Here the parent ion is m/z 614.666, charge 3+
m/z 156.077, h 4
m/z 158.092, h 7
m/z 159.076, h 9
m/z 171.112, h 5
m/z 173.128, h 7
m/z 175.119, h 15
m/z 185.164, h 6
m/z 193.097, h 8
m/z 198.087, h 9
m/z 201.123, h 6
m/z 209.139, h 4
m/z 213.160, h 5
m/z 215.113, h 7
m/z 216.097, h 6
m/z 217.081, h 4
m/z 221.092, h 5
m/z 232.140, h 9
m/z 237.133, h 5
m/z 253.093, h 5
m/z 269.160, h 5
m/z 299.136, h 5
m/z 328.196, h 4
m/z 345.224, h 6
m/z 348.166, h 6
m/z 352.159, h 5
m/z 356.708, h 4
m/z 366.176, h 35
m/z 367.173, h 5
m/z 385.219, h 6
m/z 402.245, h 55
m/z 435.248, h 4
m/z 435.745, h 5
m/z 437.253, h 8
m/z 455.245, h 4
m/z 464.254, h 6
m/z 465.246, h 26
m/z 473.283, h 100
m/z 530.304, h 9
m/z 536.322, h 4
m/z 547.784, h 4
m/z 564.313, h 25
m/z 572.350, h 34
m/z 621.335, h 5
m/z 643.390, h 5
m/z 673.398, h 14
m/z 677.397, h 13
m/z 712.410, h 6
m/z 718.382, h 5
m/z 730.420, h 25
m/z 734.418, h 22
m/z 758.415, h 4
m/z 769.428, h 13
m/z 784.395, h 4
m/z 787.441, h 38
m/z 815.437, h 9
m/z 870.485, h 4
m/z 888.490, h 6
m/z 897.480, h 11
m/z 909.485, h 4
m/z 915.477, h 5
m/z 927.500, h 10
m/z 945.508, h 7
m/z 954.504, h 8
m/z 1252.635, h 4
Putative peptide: LDHVVLGYGTGGTVAGLGR (almost certain, 99%)
Formula: C81H132N24O25 | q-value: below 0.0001 | Protein's organism: Ruegeria pomeroyi | Order not shown by the fragments: L1-H3
Identified fragments: y1-NH3+ (158.092), internal GT (159.076), internal LG (171.112), y1+ (175.119), internal VL-CO (185.164), internal GY-CO (193.097), internal GTG-H2O (198.087), a2+ (201.123), internal HV-CO (209.139), internal VL (213.160), y2-NH3+ (215.113), internal GTG (216.097), internal GY (221.092), y2+ (232.140), internal HV (237.133), internal DH (253.093), y3-NH3+ (328.196), y3+ (345.224), b3-H2O+ (348.166), internal DHV (352.159), y8-H2O++ (356.708), b3+ (366.176), y4-NH3+ (385.219), y4+ (402.245), y10-H2O++ (435.745), a4+ (437.253), y11-H2O++ (464.254), b4+ (465.246), y5+ (473.283), a5+ (536.322), b11-H2O++ (547.784), b5+ (564.313), y6+ (572.350), y7+ (673.398), b6+ (677.397), y8-H2O+ (712.410), y8+ (730.420), b7+ (734.418), y9-H2O+ (769.428), y9+ (787.441), y10-H2O+ (870.485), y10+ (888.490), b8+ (897.480), y11-H2O+ (927.500), y11+ (945.508), b9+ (954.504), b13-H2O+ (1252.635)
Probably co-isolated: KVAEGTVTEIGDLGLNAR (3+), giving y5+ (530.304), y6+ (643.390), y7+ (758.415), y8+ (815.437), b9+ (915.477)

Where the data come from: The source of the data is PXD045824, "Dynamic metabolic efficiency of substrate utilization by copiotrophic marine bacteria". The study covers Alteromonas macleodii and Ruegeria pomeroyi DSS-3. Conditions of this sample: strain: DSS-3; material: cells; medium: acetate. The peptides result from digestion with trypsin. These spectra were measured on Orbitrap Fusion.